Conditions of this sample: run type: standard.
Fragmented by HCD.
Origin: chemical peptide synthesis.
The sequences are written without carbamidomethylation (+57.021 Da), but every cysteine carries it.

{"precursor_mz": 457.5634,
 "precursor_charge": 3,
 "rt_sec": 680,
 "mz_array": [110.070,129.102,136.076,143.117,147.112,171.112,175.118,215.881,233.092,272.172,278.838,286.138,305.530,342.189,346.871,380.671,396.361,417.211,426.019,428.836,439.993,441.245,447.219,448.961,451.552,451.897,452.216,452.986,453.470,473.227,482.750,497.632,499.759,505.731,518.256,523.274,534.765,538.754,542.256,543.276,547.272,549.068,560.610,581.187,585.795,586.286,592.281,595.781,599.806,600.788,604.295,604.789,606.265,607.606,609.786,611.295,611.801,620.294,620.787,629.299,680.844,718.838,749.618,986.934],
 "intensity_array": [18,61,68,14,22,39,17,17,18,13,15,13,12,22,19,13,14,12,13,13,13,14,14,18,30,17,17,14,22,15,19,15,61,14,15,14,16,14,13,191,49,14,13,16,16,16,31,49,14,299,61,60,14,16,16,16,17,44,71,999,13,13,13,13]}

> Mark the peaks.
110.070 -> immonium H | 143.117 -> a2 | 171.112 -> b2 | 175.118 -> y1 | 286.138 -> b3 | 342.189 -> y5++ | 451.552 -> precursor-H2O+++ | 499.759 -> y8++ | 534.765 -> y9-NH3++ | 543.276 -> y9++ | 592.281 -> y10-NH3++ | 600.788 -> y10++ | 620.294 -> y11-H2O++ | 620.787 -> y11-NH3++ | 629.299 -> y11++

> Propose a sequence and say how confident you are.
- IGDSSVETHRNR, probability 0.99

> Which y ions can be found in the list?
y1, y5, y8, y9, y10 and y11.

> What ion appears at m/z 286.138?
m/z 286.138: b3, the first 3 residues (IGD), charge 1+.

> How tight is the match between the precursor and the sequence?
A theoretical m/z of 457.5639 puts the error at -1.1 ppm.

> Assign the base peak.
That's y11++ at m/z 629.299, in other words the last 11 residues (GDSSVETHRNR), charge 2+.